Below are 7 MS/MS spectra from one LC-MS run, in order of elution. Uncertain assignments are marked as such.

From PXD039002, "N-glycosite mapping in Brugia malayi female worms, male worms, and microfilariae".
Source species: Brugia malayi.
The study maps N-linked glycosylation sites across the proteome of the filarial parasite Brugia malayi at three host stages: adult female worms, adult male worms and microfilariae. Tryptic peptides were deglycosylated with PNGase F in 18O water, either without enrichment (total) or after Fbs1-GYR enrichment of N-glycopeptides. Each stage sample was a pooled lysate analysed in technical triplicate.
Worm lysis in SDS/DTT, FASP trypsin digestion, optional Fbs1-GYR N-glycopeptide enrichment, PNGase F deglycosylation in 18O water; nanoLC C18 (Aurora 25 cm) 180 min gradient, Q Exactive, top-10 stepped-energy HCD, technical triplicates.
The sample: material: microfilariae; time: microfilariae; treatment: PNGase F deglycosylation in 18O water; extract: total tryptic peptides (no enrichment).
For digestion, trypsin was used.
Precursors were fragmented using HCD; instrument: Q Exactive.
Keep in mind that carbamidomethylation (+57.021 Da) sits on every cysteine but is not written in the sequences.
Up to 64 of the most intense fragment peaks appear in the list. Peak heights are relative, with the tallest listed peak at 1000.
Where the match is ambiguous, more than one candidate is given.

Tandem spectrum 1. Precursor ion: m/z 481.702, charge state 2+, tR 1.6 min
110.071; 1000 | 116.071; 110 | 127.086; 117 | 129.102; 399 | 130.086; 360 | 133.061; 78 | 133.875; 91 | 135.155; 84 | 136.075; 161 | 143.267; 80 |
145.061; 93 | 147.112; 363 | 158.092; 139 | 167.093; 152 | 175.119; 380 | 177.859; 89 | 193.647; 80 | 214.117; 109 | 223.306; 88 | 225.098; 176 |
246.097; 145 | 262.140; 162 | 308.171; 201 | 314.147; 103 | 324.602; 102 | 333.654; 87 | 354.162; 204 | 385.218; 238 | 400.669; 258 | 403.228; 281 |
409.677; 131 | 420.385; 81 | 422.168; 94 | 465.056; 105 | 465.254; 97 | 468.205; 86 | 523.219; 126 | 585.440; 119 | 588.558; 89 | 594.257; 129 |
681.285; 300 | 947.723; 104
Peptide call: GSHSATCDK, 0.99
Calculated mass: 961.3923 Da | Share of listed intensity explained: 49% | Cleavages seen: 7 of 8 | Precursor neutral mass: 961.389 Da
Interpreted peaks: 110.071 immonium H; 129.102 y1-H2O; 130.086 y1-NH3; 145.061 b2; 147.112 y1; 225.098 int. SH; 262.140 y2; 400.669 y7-H2O(2+); 409.677 y7(2+); 422.168 y3; 523.219 y4; 594.257 y5; 681.285 y6

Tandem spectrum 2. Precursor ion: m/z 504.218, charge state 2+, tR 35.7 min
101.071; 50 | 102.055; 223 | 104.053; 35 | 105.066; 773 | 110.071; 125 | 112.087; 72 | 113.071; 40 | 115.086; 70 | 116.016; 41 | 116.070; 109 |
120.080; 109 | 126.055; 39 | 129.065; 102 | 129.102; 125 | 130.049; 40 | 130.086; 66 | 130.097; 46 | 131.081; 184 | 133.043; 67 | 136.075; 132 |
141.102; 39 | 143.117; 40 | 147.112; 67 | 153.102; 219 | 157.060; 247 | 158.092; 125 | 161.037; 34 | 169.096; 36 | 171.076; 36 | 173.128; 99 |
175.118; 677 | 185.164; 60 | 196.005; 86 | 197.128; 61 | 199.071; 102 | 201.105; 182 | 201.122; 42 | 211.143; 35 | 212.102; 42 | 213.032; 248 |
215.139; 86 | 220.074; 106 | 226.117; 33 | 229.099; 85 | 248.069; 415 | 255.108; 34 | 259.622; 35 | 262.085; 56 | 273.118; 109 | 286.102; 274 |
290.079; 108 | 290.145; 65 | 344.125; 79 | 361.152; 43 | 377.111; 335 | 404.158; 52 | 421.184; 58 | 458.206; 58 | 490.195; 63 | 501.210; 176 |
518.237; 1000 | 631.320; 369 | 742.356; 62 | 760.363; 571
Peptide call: SCELPMDR, 0.99
Calculated mass: 1006.4212 Da | Share of listed intensity explained: 56% | Cleavages seen: 6 of 7 | Precursor neutral mass: 1006.421 Da
Interpreted peaks: 102.055 immonium E; 104.053 immonium M; 112.087 immonium R-NH3; 133.043 immonium C(cam); 158.092 y1-NH3; 175.118 y1; 201.105 int. PM-CO; 211.143 int. LP; 220.074 a2; 229.099 int. PM; 248.069 b2; 259.622 y4(2+); 262.085 int. CE-CO; 273.118 y2-NH3; 290.079 int. CE; 290.145 y2; 344.125 int. PMD; 377.111 b3; 404.158 y3-NH3; 421.184 y3; 490.195 b4; 501.210 y4-NH3; 518.237 y4; 631.320 y5; 742.356 y6-H2O; 760.363 y6

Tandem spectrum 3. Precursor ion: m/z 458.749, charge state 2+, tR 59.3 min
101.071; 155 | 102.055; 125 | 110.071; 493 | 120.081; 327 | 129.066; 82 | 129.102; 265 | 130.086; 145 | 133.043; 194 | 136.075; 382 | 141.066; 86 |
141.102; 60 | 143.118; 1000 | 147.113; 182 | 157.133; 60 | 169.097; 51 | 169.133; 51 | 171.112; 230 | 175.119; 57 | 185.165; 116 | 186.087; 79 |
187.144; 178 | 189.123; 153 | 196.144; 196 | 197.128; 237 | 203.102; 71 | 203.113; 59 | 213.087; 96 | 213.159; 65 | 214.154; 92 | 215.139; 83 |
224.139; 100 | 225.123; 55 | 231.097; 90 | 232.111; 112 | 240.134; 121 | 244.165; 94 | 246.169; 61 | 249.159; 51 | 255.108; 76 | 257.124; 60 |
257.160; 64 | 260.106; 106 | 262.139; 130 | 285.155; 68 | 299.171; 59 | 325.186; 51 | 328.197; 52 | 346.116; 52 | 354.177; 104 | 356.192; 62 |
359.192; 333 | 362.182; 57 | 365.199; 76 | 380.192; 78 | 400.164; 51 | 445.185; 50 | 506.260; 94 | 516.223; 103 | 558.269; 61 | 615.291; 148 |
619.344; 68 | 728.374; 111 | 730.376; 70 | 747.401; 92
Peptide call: AVGGACVLVA, 0.99
Calculated mass: 915.4848 Da | Share of listed intensity explained: 28% | Cleavages seen: 6 of 9 | Precursor neutral mass: 915.483 Da
Interpreted peaks: 133.043 immonium C(cam); 143.118 a2; 171.112 b2; 186.087 int. GGA; 189.123 y2; 257.160 a4; 285.155 b4; 328.197 a5; 346.116 int. GGAC; 356.192 b5; 516.223 b6; 615.291 b7; 728.374 b8

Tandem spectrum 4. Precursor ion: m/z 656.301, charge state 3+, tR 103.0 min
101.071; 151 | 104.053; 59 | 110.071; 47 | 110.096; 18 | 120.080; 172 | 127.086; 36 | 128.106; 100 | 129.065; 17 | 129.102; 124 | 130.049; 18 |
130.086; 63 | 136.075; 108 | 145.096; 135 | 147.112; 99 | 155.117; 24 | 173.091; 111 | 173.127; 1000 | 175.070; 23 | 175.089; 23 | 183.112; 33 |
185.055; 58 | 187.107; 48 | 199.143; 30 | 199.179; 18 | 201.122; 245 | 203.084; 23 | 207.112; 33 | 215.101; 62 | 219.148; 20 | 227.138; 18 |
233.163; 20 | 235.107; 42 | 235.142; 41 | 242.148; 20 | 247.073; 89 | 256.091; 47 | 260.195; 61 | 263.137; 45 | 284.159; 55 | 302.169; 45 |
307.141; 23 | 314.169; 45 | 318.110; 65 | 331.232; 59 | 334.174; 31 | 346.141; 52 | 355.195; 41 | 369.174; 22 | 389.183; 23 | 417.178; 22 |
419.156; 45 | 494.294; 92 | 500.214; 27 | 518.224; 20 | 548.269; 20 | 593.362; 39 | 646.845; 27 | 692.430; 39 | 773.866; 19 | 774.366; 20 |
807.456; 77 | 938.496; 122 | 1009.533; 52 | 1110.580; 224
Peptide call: DSAFIQLQQHFESECK, 0.60; or other, 0.40
Precursor neutral mass: 1965.881 Da
Interpreted peaks: 101.071 immonium Q; 110.071 immonium H; 120.080 immonium F; 129.102 y1-H2O; 130.086 y1-NH3; 147.112 y1; 175.070 a2; 185.055 b2-H2O; 256.091 b3-H2O; 307.141 y2; 419.156 y3-NH3; 773.866 y12(2+); 774.366 y12(2+) iso1
Likely co-fragmented peptide: TVTAMDVVYALK [z=2] - 201.122 b2; 260.195 y2; 302.169 b3; 331.232 y3; 494.294 y4; 593.362 y5; 692.430 y6; 807.456 y7; 938.496 y8; 1009.533 y9; 1110.580 y10

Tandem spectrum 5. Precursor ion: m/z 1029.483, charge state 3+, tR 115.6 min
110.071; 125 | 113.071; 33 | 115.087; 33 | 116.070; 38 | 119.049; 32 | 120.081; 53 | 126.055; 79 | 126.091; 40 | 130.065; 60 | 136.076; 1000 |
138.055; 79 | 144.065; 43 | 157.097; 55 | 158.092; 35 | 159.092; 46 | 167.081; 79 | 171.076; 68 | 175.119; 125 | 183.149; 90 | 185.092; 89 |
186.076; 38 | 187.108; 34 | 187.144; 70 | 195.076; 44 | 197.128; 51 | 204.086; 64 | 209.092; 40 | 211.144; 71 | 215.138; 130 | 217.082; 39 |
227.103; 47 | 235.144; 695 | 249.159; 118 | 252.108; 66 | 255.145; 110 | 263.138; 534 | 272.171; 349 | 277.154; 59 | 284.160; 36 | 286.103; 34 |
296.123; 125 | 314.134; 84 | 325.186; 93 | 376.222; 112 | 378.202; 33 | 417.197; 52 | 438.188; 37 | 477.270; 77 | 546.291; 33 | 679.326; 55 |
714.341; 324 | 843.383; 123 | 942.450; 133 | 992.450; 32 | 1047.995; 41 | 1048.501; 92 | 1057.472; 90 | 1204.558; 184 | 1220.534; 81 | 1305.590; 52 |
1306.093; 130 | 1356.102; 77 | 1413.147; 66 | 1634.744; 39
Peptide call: VYLTSDPSEPINHWNIYDVEPSEEPR, 0.90
Calculated mass: 3085.4305 Da | Share of listed intensity explained: 87% | Cleavages seen: 12 of 25 | Precursor neutral mass: 3085.427 Da
Interpreted peaks: 110.071 immonium H; 136.076 immonium Y; 157.097 int. PS-CO; 158.092 y1-NH3; 159.092 immonium W; 167.081 int. PS-H2O; 175.119 y1; 183.149 int. PI-CO; 185.092 int. PS; 187.144 int. LT-CO; 197.128 int. LT-H2O; 209.092 int. EP-H2O; 211.144 int. PI; 215.138 int. LT; 217.082 int. SE; 227.103 int. EP; 235.144 a2; 249.159 int. YL-CO; 252.108 int. NH; 255.145 y2-NH3; 263.138 b2; 272.171 y2; 277.154 int. YL; 296.123 int. PSE-H2O; 314.134 int. PSE; 325.186 int. PIN; 376.222 b3; 378.202 int. YLT; 417.197 int. LTSD; 438.188 int. NHW; 477.270 b4; 546.291 b5-H2O; 679.326 b6; 714.341 y6; 843.383 y7; 942.450 y8; 992.450 b9; 1047.995 y17(2+); 1048.501 y17(2+) iso1; 1057.472 y9; 1204.558 y20(2+); 1220.534 y10; 1305.590 y22(2+); 1306.093 y22(2+) iso1; 1356.102 y23(2+)

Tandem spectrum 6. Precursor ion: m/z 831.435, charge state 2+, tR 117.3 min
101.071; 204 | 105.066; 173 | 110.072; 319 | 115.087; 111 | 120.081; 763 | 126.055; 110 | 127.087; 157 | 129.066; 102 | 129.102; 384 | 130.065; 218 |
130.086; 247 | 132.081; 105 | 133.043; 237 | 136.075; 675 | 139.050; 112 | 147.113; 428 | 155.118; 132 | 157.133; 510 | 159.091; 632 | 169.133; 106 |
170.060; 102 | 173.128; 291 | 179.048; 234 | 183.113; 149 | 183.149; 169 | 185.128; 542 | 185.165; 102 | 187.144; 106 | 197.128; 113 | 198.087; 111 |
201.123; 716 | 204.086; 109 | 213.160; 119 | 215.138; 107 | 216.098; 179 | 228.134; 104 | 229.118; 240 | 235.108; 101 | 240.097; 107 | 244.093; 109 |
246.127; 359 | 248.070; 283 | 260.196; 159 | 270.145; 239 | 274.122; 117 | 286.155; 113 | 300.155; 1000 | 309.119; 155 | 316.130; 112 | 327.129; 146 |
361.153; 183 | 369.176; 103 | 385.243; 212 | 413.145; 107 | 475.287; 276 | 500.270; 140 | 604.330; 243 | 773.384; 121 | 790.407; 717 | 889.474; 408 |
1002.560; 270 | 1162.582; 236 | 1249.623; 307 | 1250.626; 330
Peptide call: LADLSCLVWENTLK, 0.99
Calculated mass: 1660.8494 Da | Share of listed intensity explained: 46% | Cleavages seen: 11 of 13 | Precursor neutral mass: 1660.855 Da
Interpreted peaks: 129.102 y1-H2O; 130.086 y1-NH3; 133.043 immonium C(cam); 147.113 y1; 157.133 a2; 159.091 immonium W; 185.128 b2; 260.196 y2; 300.155 b3; 361.153 int. LSC; 475.287 y4; 500.270 b5; 604.330 y5; 773.384 b7; 790.407 y6; 889.474 y7; 1002.560 y8; 1162.582 y9; 1249.623 y10; 1250.626 y10 iso1

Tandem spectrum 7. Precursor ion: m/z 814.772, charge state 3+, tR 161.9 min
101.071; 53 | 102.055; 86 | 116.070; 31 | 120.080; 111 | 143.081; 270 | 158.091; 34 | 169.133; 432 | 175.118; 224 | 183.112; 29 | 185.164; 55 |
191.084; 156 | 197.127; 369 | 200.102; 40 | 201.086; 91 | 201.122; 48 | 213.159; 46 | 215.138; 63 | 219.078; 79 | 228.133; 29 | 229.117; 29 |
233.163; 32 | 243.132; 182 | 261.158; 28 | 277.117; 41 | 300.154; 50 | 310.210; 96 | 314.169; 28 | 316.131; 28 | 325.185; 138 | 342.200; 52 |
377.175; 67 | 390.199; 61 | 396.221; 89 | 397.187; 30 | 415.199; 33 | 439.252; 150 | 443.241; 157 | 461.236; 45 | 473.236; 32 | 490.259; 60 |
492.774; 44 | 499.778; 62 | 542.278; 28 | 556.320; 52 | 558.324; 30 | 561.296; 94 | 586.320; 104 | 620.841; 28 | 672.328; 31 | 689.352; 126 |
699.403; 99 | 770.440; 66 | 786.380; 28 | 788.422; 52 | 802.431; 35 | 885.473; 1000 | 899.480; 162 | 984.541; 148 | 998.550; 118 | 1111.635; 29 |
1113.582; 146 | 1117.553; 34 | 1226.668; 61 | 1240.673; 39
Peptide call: SMPVIEFIAEVLEVPVQALSDR, 0.99
Calculated mass: 2441.2876 Da | Share of listed intensity explained: 85% | Cleavages seen: 14 of 21 | Precursor neutral mass: 2441.294 Da
Interpreted peaks: 101.071 immonium Q; 102.055 immonium E; 120.080 immonium F; 158.091 y1-NH3; 169.133 int. PV-CO; 175.118 y1; 183.112 int. LS-H2O; 185.164 int. VI-CO; 191.084 a2; 197.127 int. PV; 200.102 int. QA; 201.086 int. AE; 201.122 int. LS; 213.159 int. VI; 215.138 int. IE-CO; 219.078 b2; 228.133 int. VQ; 229.117 int. EV; 233.163 int. FI-CO; 243.132 int. IE; 261.158 int. FI; 277.117 int. EF; 300.154 int. AEV; 310.210 int. PVI; 314.169 int. IAE; 316.131 b3; 325.185 int. PVQ; 342.200 int. VIE; 377.175 y3; 390.199 int. IEF; 396.221 int. PVQA; 397.187 b4-H2O; 415.199 b4; 439.252 int. PVIE; 443.241 y8(2+); 461.236 int. EFIA; 473.236 y4-NH3; 490.259 y4; 492.774 y9(2+); 561.296 y5; 586.320 int. PVIEF; 672.328 y6-NH3; 689.352 y6; 699.403 int. PVIEFI; 786.380 b7-H2O; 788.422 y7; 885.473 y8; 984.541 y9; 1113.582 y10; 1117.553 b10; 1226.668 y11